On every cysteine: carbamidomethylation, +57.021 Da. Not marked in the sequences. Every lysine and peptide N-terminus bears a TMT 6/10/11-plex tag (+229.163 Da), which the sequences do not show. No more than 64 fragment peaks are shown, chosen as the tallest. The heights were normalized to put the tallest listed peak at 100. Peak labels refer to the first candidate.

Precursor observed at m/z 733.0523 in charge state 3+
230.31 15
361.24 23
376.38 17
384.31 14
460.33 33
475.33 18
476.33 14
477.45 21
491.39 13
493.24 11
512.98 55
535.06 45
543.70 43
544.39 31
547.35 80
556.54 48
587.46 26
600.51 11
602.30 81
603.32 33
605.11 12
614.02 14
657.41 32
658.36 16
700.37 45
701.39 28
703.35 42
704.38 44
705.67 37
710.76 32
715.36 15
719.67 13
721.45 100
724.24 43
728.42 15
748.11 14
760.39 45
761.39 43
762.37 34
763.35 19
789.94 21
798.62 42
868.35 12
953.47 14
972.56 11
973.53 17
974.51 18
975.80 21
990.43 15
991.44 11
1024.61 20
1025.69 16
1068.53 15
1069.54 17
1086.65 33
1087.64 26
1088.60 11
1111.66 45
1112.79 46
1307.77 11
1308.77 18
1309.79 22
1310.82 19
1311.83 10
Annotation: 602.30 (y(6)) | 703.35 (y(7) +T) | 760.39 (y(8) +G) | 1086.65 (y(11) +PTQ) | 543.70 (y(11)^2) | 587.46 (y(12)^2 +S) | 600.51 (b(3) +EQL) | 657.41 (b(4) +G) | 728.42 (b(5) +A) | 953.47 (b(7) +PQ) | 477.45 (b(7)^2) | 1024.61 (b(8) +A) | 1111.66 (b(9) +S) | 605.11 (b(10)^2 +P) | 1309.79 (b(11) +T) | 719.67 (b(12)^2 +Q) | 748.11 (b(13)^2 +G) | 798.62 (b(14)^2 +T) | 1068.53 (y(11)-18) | 1069.54 (y(11)-17) | 603.32 (y(6) isotope) | 658.36 (b(4) isotope) | 1025.69 (b(8) isotope) | 1087.64 (y(11) isotope) | 1310.82 (b(11) isotope)
Interpretation: EQLGAPQASPTQGTPGTATR
Confidence: very high, 99%
Precursor error: +0.6 ppm
Intensity explained: 38%
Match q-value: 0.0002
Organism: Paratrimastix pyriformis
Measured neutral mass: 2196.135 Da

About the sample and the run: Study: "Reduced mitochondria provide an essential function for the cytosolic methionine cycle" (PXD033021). Derived from Paratrimastix pyriformis. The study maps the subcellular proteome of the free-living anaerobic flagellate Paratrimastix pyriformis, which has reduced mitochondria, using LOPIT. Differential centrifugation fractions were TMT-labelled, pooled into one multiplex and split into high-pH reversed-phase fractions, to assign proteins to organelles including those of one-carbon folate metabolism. Experimental condition: material: cells; tmt channels: differential centrifugation subcellular fractions (LOPIT). The digestion used trypsin. For these measurements the instrument was Orbitrap Fusion and fragmentation was done by CID. Low-resolution MS/MS; allow 0.5 m/z on fragment masses.